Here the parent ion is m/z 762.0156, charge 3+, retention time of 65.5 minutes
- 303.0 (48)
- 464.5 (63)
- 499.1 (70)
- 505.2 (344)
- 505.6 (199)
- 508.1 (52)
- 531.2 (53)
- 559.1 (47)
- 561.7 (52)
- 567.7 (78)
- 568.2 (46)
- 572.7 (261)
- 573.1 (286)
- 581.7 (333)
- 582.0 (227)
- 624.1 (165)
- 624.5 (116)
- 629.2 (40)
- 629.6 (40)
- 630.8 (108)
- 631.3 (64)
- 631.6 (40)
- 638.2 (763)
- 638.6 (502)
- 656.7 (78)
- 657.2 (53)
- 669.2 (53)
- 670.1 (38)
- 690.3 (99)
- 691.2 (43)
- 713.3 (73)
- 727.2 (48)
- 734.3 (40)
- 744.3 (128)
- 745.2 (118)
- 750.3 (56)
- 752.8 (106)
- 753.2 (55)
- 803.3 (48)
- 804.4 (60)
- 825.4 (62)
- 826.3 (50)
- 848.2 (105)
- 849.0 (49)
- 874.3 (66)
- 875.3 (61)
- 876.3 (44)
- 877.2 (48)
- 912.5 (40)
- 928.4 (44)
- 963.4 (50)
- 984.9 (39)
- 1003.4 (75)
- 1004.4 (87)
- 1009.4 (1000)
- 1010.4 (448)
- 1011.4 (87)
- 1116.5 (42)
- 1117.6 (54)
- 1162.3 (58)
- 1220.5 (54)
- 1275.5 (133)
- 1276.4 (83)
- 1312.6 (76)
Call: C(cam)YMHHQASFIPSFFPEGTK (90%)
Molecular formula: C105H146N26O28S2
Theoretical neutral mass: 2283.0241 Da
Explained intensity: 46%
Observed mass: 2283.025 Da
Order not fixed by the main ion series: C1-A7, S8-F9, P15-K19
Fragment ions: 531.2 -> y5, 825.4 -> y7, 912.5 -> y8, 1009.4 -> y9, 505.2 -> y9++, 928.4 -> b7, 1162.3 -> b9, 581.7 -> b9++, 1275.5 -> b10, 638.2 -> b10++, 572.7 -> b9-H2O++, 1010.4 -> y9 isotope, 1276.4 -> b10 isotope

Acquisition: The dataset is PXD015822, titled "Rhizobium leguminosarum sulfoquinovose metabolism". Species sampled: Rhizobium cf. leguminosarum. The sample: material: whole cell lysate; treatment: sulfoquinovose. Protein digestion was performed with trypsin. These are CID spectra acquired on LTQ Orbitrap Elite. The fragment scans are low resolution (about ±0.5 m/z).